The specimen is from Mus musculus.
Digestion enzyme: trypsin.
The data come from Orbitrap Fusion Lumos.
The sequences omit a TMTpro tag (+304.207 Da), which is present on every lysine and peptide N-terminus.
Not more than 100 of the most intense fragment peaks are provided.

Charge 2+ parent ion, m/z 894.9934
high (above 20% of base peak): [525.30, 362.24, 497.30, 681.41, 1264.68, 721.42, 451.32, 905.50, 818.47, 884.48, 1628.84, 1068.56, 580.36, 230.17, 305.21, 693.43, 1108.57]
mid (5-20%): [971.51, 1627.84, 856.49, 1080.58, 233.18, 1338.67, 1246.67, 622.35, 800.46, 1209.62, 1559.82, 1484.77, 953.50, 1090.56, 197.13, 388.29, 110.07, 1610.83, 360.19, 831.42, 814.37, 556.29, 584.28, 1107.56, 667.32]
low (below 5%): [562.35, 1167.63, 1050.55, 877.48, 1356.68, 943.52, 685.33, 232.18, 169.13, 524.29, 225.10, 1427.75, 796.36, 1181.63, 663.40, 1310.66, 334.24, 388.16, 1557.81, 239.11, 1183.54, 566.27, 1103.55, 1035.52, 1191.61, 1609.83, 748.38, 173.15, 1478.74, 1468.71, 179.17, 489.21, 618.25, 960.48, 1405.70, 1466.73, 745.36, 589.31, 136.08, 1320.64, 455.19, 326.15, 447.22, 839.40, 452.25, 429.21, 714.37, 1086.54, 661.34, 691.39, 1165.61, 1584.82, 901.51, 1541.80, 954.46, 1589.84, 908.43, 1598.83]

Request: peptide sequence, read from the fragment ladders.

The precursor ion (m/z 894.9934, charge 2+) has a neutral mass of 1787.972 Da.

Starting from water plus a proton (19.018), the y series reads from the C-terminus:
y1 451.32: +432.30 = K(+304.21)
y2 580.36: +129.04 = E
y3 681.41: +101.05 = T
y4 818.47: +137.06 = H
y5 905.50: +87.03 = S
y6 1068.56: +163.06 = Y
y7 1167.63: +99.07 = V
y8 1264.68: +97.05 = P
y9 1427.75: +163.07 = Y
Delta mass, final y ion to intact peptide (MH+): 361.23 = G with the terminal +304.21

With a proton (1.007) as the starting point, the b ladder from the N-terminus reads:
b1 362.24: +361.23 = G with the terminal +304.21
b2 525.30: +163.06 = Y
b3 622.35: +97.05 = P
b4 721.42: +99.07 = V
b5 884.48: +163.06 = Y
b6 971.51: +87.03 = S
b7 1108.57: +137.06 = H
b8 1209.62: +101.05 = T
b9 1338.67: +129.05 = E
Delta mass, final b ion to full peptide (MH+ minus water): 432.30 = K(+304.21)

The matching peptide is GYPVYSHTEK; 1787.970 Da is its calculated mass.

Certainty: 99%
Assignments: Imm-H (110.07), Imm-Y (136.08), int(PV-CO) (169.13), int(PV) (197.13), int(SH) (225.10), int(HT) (239.11), cleaved tag (305.21), int(SHT) (326.15), a1 (334.24), int(YPV) (360.19), b1 (362.24), int(YSH) (388.16), int(PVYS) (447.22), y1 (451.32), int(SHTE) (455.19), int(YSHT) (489.21), a2 (497.30), b2 (525.30), y2-H2O (562.35), y2 (580.36), int(PVYSH) (584.28), b3 (622.35), y3-H2O (663.40), y3 (681.41), int(PVYSHT) (685.33), a4 (693.43), y9++ (714.37), b4 (721.42), y4-H2O (800.46), y4 (818.47), a5 (856.49), b5 (884.48), y5 (905.50), a6 (943.52), b6-H2O (953.50), b6 (971.51), y6-H2O (1050.55), y6 (1068.56), a7 (1080.58), b7-H2O (1090.56), b7 (1108.57), y7 (1167.63), a8 (1181.63), b8-H2O (1191.61), b8 (1209.62), y8-H2O (1246.67), y8 (1264.68), a9 (1310.66), b9-H2O (1320.64), b9 (1338.67), y9 (1427.75)